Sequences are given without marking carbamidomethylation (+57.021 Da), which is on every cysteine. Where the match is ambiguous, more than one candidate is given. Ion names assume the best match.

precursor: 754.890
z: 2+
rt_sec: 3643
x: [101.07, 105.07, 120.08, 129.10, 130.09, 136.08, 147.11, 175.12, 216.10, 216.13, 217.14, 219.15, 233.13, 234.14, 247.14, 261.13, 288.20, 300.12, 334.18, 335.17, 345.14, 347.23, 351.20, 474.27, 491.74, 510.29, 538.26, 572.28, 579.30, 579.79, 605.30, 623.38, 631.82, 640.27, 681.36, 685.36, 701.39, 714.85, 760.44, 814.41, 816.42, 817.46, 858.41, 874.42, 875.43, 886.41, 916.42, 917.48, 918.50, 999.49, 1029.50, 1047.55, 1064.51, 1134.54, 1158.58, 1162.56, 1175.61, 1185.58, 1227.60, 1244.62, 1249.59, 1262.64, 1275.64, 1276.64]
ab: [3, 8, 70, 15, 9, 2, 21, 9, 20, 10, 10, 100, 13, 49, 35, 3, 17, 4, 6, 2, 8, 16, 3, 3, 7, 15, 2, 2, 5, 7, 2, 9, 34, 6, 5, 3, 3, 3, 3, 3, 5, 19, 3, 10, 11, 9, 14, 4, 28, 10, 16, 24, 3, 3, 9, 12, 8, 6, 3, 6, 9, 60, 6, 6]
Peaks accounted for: 147.11 -> y1 | 234.14 -> y2 | 347.23 -> y3 | 510.29 -> y4 | 623.38 -> y5 | 760.44 -> y6 | 817.46 -> y7 | 918.50 -> y8 | 1047.55 -> y9 | 1175.61 -> y10 | 1262.64 -> y11 | 631.82 -> y11(2+) | 681.36 -> y12(2+) | 247.14 -> b2 | 334.18 -> b3 | 886.41 -> b8 | 999.49 -> b9 | 1162.56 -> b10 | 1275.64 -> b11 | 129.10 -> y1-H2O | 130.09 -> y1-NH3 | 216.13 -> y2-H2O | 1158.58 -> y10-NH3 | 579.30 -> y10-H2O(2+) | 579.79 -> y10-NH3(2+) | 1244.62 -> y11-H2O | 491.74 -> b9-NH3(2+) | 219.15 -> a2 | 858.41 -> a8 | 216.10 -> internal SQ | 345.14 -> internal SQE | 101.07 -> Q immonium | 120.08 -> F immonium | 136.08 -> Y immonium | 1276.64 -> b11 iso1
Proposed peptides:
- FVSQETGHLYISK, probability 0.99
Mods: none
Calculated monoisotopic mass: 1507.7671 Da
Intensity explained: 78%
Bond coverage: 12 of 12
Species: Homo sapiens
Measured neutral mass: 1507.765 Da
Residues whose order the peaks leave open: none

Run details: Derived from Homo sapiens. Experimental condition: extract: depleted plasma, basic reversed-phase peptide fraction; fraction: 2. The sample was digested using trypsin. Tandem mass spectra were obtained by HCD.